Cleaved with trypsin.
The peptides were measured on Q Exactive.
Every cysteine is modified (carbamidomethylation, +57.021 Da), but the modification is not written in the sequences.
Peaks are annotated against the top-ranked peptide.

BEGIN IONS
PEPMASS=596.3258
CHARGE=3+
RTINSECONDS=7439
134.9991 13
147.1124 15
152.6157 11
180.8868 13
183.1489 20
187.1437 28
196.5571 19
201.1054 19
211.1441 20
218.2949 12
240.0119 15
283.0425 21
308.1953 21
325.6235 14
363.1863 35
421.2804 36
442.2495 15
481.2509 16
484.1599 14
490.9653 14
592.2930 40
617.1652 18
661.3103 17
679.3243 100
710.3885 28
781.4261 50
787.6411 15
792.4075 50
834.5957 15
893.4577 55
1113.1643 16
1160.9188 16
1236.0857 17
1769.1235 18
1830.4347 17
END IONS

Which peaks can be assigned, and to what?
y1 +K = 147.1124, y3 +SE = 363.1863, y5 +TQ = 592.2930, y6 +S = 679.3243, y7 +I = 792.4075, y8 +T = 893.4577, b7 = 710.3885, b8 +A = 781.4261, y6-H2O = 661.3103, a2 = 201.1054, internal PL-CO = 183.1489, internal PL = 211.1441, internal PPL = 308.1953, internal PPLL = 421.2804

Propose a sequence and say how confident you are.
MPPLLTGALTISTQSEK 99%

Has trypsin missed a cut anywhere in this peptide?
None were missed.

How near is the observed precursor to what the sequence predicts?
Error in ppm: +0.5 (calculated m/z 596.3255).

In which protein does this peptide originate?
Ependymin-2-like (LOC115590600, A0A671U347), residues 24 to 40.